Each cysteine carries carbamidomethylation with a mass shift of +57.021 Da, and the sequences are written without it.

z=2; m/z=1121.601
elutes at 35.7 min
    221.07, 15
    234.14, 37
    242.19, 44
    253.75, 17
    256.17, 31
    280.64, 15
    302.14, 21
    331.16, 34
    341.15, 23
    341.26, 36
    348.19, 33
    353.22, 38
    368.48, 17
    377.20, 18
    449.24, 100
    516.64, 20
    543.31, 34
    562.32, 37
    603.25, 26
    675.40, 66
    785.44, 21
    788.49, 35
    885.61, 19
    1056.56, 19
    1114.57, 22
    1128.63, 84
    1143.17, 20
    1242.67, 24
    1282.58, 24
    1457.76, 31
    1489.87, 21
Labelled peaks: 234.14 is y2; 242.19 is b2; 302.14 is VSD internal; 331.16 is y3-NH3; 341.15 is PDQ internal; 341.26 is b3; 348.19 is y3; 449.24 is y4; 543.31 is b5; 562.32 is y5; 675.40 is y6; 785.44 is b7; 788.49 is y7; 1114.57 is b10; 1128.63 is y10; 1242.67 is y11; 1457.76 is y13
Candidates, best first:
1) IKVSDLETNNPDQILITNSK | 99%
Calculated mass: 2241.1852 Da
From protein: Trimeric autotransporter adhesin (Fjoh_2050, A5FI90)
Measured neutral mass: 2241.187 Da

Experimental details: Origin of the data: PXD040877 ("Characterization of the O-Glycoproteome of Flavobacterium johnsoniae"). The sample material stems from Flavobacterium johnsoniae UW101. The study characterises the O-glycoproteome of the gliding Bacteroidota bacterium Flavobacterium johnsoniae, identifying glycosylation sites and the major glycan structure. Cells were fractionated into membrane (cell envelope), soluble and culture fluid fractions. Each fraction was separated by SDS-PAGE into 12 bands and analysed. The sample: strain: UW101; extract: SDS-PAGE gel bands, trypsin digest. Enzyme: trypsin. The mass spectrometer was Orbitrap Fusion Lumos.